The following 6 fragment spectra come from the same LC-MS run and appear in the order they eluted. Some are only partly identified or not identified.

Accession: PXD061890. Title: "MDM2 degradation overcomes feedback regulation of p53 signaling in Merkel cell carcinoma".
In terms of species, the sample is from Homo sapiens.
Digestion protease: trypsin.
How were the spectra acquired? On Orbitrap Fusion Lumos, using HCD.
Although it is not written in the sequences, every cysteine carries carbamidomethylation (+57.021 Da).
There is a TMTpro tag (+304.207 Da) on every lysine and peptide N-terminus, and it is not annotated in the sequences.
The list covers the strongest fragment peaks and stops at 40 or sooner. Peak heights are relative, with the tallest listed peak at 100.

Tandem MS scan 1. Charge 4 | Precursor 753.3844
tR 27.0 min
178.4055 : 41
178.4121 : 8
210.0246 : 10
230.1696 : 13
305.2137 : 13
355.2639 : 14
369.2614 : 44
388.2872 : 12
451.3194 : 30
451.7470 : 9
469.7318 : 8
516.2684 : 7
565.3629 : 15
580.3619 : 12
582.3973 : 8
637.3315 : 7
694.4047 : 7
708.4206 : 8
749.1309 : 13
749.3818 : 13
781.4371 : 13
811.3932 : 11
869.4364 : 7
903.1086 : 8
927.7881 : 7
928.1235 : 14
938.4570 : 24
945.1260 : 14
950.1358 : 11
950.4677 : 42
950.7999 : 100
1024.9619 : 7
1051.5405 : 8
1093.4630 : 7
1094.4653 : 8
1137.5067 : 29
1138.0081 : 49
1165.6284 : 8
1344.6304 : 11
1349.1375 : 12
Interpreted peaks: 451.3194 y1 +K; 580.3619 y2 +E; 708.4206 y3 +Q; 516.2684 y6^2 +E[Cation:Na]TA; 637.3315 y8^2 +LE; 1137.5067 y16^2; 369.2614 b1^2 +K; 869.4364 b9^2; 749.1309 precursor-NH3^4; 305.2137 whole tag; 749.3818 precursor-NH3^4+i; 1138.0081 y16^2+i
Shortlist:
#1 KPEEEEEEELEETAQEK plus a sodium ion in place of a proton (+21.982 Da), site not determined (low, 40%)

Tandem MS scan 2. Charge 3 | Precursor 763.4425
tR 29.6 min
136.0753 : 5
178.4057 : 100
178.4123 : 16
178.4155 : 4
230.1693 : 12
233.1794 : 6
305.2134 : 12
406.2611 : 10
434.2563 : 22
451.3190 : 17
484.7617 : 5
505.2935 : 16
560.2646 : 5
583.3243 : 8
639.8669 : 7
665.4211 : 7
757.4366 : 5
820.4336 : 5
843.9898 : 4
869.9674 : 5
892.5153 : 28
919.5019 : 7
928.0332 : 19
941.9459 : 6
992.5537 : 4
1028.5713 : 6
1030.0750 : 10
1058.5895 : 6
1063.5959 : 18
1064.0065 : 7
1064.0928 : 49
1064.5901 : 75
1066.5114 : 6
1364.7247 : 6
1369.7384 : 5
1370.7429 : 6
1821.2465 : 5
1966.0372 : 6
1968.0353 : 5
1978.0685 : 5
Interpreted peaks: 451.3190 y1 +K; 665.4211 y6^2; 843.9898 y9^2 +PME; 892.5153 y10^2 +P; 928.0332 y11^2 +A; 434.2563 b1 +E; 505.2935 b2 +A; 820.4336 b9^2; 869.9674 b10^2 +V; 919.5019 b11^2 +V; 406.2611 a1; 757.4366 precursor-H2O^3; 305.2134 whole tag
Shortlist:
#1 EAPPMEKPEVVK and a sodium ion in place of a proton (+21.982 Da), position not fixed by the fragments (fairly high, 90%)
Protein's organism: Homo sapiens

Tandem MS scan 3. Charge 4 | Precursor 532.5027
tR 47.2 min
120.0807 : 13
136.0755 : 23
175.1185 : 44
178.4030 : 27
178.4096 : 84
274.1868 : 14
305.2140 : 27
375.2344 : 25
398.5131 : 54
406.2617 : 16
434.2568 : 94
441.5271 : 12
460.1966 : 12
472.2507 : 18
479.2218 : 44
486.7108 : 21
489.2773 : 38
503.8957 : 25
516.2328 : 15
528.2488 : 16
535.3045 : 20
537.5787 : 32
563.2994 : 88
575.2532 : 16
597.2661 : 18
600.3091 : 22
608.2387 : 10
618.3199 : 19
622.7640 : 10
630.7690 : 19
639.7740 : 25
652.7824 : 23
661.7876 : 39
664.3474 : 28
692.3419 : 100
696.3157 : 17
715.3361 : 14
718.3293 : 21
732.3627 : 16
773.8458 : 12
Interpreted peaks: 175.1185 y1 +R; 274.1868 y2 +V; 375.2344 y3 +T; 489.2773 y4 +N; 618.3199 y5 +E; 732.3627 y6 +N; 661.7876 y10^2; 718.3293 y11^2 +I; 434.2568 b1 +E; 563.2994 b2 +E; 692.3419 b3 +E; 472.2507 y4-NH3; 600.3091 y5-H2O; 715.3361 y6-NH3; 652.7824 y10-H2O^2; 773.8458 y12-H2O^2; 406.2617 a1; 535.3045 a2; 664.3474 a3; 528.2488 precursor-NH3^4; 120.0807 immonium F; 136.0755 immonium Y; 305.2140 whole tag
Shortlist:
#1 EEEIEFLYNENTVR with a calcium ion in place of two protons (+37.947 Da); the site is not settled (fairly high, 90%)
Protein's organism: Homo sapiens

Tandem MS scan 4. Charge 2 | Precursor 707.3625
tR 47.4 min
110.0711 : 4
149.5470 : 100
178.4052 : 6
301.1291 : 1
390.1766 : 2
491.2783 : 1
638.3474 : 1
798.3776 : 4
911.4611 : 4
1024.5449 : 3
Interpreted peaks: 390.1766 y3 +HYA; 491.2783 b2 +AD; 638.3474 b3 +F; 798.3776 b4 +C; 911.4611 b5 +I; 1024.5449 b6 +I; 110.0711 immonium H
Shortlist:
#1 ADFCIIHYA (high, 99%)
PTMs: only the fixed ones
Chemical formula: C59[13C]7H97N13[15N]2O17S

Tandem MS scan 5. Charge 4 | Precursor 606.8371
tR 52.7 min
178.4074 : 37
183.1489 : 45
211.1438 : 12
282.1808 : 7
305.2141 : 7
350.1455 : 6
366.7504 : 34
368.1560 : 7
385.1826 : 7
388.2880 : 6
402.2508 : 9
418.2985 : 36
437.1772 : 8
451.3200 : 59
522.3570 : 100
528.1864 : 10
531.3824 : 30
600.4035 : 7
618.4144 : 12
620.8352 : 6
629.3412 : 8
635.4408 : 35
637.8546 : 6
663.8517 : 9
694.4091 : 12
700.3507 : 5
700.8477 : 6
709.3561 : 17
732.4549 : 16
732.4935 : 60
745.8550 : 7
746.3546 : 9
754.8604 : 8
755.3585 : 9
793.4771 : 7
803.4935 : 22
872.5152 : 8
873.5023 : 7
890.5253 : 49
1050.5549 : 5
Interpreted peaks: no assignments
Shortlist: none found

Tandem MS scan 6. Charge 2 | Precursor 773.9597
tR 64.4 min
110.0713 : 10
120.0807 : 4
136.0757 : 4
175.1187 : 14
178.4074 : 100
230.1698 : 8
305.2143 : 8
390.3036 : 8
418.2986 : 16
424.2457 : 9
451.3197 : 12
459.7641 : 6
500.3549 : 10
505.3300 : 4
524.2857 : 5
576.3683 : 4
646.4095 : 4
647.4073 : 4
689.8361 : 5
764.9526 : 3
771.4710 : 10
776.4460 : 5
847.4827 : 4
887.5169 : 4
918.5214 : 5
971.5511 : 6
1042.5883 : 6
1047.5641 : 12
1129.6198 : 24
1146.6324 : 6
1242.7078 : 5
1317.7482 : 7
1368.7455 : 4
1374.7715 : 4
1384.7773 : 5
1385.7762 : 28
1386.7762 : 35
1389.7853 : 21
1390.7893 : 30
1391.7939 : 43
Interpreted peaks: 175.1187 y1 +R; 500.3549 y4 +VIL; 771.4710 y7 +AAE; 971.5511 y9 +AE; 1042.5883 y10 +A; 1129.6198 y11 +S; 418.2986 b1 +L; 505.3300 b2 +S; 576.3683 b3 +A; 647.4073 b4 +A; 776.4460 b5 +E; 847.4827 b6 +A; 918.5214 b7 +A; 1047.5641 b8 +E; 1146.6324 b9 +V; 390.3036 a1; 764.9526 precursor-H2O^2; 305.2143 whole tag
Shortlist:
#1 LSAAEAAEVILR (high, 99%)
PTMs: only the fixed ones
Chemical formula: C62[13C]7H120N16[15N]2O21
Protein's organism: Homo sapiens